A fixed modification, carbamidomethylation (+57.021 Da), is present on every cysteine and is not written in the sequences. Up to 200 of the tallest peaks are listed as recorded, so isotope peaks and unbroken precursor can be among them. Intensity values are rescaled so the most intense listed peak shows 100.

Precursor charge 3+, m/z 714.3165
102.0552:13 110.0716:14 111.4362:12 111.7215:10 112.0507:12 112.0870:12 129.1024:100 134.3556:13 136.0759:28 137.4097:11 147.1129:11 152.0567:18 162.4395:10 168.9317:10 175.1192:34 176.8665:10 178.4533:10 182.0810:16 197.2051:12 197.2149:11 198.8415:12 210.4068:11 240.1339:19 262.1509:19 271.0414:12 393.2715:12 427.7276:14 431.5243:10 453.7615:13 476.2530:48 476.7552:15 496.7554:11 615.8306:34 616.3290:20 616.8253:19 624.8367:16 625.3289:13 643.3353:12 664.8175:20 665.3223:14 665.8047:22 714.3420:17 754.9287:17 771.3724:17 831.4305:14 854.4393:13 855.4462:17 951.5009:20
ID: unidentified

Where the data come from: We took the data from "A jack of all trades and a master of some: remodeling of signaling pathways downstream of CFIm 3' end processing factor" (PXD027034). Taxonomy: Homo sapiens. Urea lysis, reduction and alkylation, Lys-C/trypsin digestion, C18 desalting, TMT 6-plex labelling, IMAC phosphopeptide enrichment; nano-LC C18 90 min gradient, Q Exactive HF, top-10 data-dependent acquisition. Experimental condition: material: cultured cells (cell line). MS/MS acquired on Q Exactive HF.